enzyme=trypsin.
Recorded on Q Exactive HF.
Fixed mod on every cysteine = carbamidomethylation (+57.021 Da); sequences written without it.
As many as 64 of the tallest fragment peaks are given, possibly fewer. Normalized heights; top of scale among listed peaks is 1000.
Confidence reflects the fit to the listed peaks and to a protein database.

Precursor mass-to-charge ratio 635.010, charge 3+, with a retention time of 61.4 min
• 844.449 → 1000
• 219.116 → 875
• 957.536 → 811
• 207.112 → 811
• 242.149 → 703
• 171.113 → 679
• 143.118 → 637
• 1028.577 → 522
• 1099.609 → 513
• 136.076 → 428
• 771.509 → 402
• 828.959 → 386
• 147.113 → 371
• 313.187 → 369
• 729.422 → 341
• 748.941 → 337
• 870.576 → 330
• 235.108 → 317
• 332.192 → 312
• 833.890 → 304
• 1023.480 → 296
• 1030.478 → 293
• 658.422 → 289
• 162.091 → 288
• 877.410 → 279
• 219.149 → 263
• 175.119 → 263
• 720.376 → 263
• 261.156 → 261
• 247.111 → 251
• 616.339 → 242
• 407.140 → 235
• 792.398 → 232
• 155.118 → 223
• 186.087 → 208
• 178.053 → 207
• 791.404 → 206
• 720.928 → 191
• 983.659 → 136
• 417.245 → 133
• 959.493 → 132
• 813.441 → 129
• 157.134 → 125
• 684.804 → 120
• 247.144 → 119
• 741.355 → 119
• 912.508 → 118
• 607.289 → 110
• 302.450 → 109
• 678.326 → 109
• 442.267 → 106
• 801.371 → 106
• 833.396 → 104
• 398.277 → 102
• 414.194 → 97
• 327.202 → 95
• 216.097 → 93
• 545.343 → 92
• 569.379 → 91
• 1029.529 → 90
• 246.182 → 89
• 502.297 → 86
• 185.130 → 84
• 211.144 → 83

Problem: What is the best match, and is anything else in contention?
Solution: M(+15.99)VCGPSGSQLVLLKLER
Estimated probability: 99%
Alternatives: none found

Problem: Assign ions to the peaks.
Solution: 175.119 = y1; 417.245 = y3; 545.343 = y4; 658.422 = y5; 771.509 = y6; 870.576 = y7; 983.659 = y8; 748.941 = y14++; 828.959 = y15++; 247.111 = b2; 407.140 = b3; 219.116 = a2

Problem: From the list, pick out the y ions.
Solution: y1, y3, y4, y5, y6, y7, y8, y14 and y15.

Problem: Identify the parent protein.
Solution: Hepatocyte growth factor-like protein (MST1, P26927), residues 560 to 576.

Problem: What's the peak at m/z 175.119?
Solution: At m/z 175.119: y1, corresponding to the last residue (R), charge 1+.